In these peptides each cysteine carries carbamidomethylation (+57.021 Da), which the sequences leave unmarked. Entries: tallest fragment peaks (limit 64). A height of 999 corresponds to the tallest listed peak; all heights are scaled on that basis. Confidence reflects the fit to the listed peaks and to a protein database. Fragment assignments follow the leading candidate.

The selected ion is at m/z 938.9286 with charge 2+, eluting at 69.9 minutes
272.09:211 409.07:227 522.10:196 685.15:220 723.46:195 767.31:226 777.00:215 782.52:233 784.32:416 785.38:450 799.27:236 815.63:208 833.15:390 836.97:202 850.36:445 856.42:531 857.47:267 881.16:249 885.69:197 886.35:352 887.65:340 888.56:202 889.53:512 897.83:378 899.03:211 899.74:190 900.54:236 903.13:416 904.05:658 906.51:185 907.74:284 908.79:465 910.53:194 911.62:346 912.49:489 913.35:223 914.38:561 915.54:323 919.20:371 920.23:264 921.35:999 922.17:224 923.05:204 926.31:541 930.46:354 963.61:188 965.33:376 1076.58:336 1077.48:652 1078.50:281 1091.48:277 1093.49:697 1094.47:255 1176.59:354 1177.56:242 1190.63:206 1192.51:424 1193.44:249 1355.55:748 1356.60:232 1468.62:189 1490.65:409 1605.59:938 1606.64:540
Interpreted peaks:
y(2)+ 272.09
y(7)+ 850.36
y(8)+ 965.33
y(9)+ 1093.49
y(10)+ 1192.51
y(11)+ 1355.55
y(12)+ 1468.62
b(3)+ 409.07
b(6)+ 784.32
b(7)+ 912.49
b(9)+ 1190.63
b(12)+ 1490.65
b(13)+ 1605.59
b(6)-NH3+ 767.31
b(7)+ isotope 913.35
y(9)+ isotope 1094.47
y(10)+ isotope 1193.44
y(11)+ isotope 1356.60
b(13)+ isotope 1606.64
Top hit: NFFIYVQDYNDADPR, probability 99%
Modified residues: none
Theoretical neutral mass: 1875.8428 Da
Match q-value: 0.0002
Precursor neutral mass: 1875.843 Da

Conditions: Peptides were generated by digestion with trypsin. Method used for fragmentation: CID. Expect fragment mass errors of up to 0.5 m/z.